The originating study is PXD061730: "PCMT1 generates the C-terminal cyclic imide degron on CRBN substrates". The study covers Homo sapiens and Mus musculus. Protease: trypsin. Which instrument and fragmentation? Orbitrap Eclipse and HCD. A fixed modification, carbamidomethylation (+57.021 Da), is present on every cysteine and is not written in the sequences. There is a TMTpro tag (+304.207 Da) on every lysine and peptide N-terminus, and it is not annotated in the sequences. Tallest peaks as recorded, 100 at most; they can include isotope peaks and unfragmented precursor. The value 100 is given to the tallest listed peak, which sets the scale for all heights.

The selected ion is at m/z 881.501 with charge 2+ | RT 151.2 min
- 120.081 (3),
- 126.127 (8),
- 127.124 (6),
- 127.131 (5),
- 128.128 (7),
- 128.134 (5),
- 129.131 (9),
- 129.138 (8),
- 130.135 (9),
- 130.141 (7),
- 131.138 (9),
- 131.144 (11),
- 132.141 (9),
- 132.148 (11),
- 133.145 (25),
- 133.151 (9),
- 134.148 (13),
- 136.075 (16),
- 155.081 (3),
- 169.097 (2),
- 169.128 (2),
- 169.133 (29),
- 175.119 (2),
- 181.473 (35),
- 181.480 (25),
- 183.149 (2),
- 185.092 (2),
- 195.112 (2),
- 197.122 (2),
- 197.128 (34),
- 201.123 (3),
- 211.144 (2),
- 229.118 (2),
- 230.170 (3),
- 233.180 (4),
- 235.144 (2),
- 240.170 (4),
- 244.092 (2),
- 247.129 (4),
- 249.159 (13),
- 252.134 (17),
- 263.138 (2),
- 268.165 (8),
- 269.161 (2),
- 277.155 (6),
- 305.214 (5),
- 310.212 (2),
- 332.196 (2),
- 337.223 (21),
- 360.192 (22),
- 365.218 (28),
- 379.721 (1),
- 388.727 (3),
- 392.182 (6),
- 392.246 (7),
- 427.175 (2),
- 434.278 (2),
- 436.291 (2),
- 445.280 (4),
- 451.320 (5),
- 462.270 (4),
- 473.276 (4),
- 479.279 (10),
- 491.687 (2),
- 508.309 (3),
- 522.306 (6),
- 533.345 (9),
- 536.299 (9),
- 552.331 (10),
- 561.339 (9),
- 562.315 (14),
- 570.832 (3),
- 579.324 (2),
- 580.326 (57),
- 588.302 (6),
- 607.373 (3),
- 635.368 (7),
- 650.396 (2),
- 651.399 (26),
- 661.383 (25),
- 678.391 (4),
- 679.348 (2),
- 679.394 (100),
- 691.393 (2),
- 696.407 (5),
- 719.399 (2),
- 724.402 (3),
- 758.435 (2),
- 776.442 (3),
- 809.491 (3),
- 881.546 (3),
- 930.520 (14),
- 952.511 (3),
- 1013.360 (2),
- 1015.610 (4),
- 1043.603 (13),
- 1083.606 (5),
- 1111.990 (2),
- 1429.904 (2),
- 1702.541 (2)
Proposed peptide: SSTVPPGLPVYLDL
Chance of being right: 99%
Next best: none close
Modifications: only the fixed ones | Molecular formula: C76[13C]7H133N15[15N]2O24 | Intensity explained: 65% | Protein match: Microtubule-associated protein 1B (Map1b, P14873) | Position in protein: 2343-2356 | Species: Mus musculus | Cleavage: one end was not made by the enzyme
Ion assignments:
b4+ 679.394
b3+ 580.326
internal PPGL 365.218
a4+ 651.399
b4-H2O+ 661.383
tag reporter 133.145
internal PVY 360.192
internal PPG 252.134
imm. Y 136.075
b3-H2O+ 562.315
b7+ 930.520
tag reporter 134.148
b8+ 1043.603
tag reporter 131.144
tag reporter 132.148
a3+ 552.331
b2+ 479.279
internal PPGLPV 561.339
tag reporter 133.151
tag reporter 130.135
tag reporter 131.138
tag reporter 129.131
tag reporter 132.141
tag reporter 129.138
internal PGL 268.165
tag reporter 126.127
tag reporter 130.141
tag reporter 128.128
b1+ 392.246
tag reporter 127.124
internal YLD 392.182
internal PVYLD 588.302
cleaved tag 305.214
tag reporter 127.131
y10+ 1083.606
tag reporter 128.134
y2+ 247.129
internal LPVY 473.276
a8+ 1015.610
internal PPGLP 462.270
b5+ 776.442
internal LPV 310.212
y2-H2O+ 229.118
y6+ 719.399
b5-H2O+ 758.435